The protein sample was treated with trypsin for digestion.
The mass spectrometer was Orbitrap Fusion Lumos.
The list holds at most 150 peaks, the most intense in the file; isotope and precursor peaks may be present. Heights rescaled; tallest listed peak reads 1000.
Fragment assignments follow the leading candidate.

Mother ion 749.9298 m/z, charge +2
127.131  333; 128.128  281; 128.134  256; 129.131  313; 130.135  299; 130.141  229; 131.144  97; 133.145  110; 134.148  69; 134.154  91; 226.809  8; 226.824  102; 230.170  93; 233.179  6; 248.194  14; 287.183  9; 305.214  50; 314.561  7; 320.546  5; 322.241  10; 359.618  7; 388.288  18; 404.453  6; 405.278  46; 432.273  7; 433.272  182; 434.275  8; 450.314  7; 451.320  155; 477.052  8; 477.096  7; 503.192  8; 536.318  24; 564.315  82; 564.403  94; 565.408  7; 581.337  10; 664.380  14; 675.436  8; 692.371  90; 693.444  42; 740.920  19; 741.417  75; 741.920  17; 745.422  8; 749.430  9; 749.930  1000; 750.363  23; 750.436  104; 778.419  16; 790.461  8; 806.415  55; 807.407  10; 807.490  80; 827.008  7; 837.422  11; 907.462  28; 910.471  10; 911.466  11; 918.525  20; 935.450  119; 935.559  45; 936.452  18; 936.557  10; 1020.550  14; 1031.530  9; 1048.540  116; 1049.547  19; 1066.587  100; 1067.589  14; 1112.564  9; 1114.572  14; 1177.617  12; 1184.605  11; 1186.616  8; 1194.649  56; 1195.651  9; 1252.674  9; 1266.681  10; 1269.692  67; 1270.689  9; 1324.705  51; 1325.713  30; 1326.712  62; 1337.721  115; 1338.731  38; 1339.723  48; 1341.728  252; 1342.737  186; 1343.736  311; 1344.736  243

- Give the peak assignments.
  451.320  y1 +K[TMTpro]
564.403  y2 +L
693.444  y3 +E
807.490  y4 +N
1066.587  y6 +MQ
433.272  b1 +[TMTpro]-Q
564.315  b2 +M
692.371  b3 +Q
806.415  b4 +N
935.450  b5 +E
1048.540  b6 +L
675.436  y3-H2O
790.461  y4-NH3
918.525  y5-NH3
405.278  a1
536.318  a2
664.380  a3
778.419  a4
907.462  a5
1020.550  a6
740.920  precursor-H2O++
741.417  precursor-NH3++
749.930  precursor++
503.192  int(MQNE)
305.214  intact tag
127.131  tag reporter
128.128  tag reporter
128.134  tag reporter
129.131  tag reporter
130.135  tag reporter
130.141  tag reporter
131.144  tag reporter
133.145  tag reporter
134.148  tag reporter
134.154  tag reporter
434.275  b1 M+1
565.408  y2 M+1
741.920  precursor-NH3++ M+1
750.436  precursor++ M+1
936.452  b5 M+1
1049.547  b6 M+1
1067.589  y6 M+1

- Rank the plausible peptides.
  [TMTpro]-QMQNELK[TMTpro]
Assignment confidence: high, 98%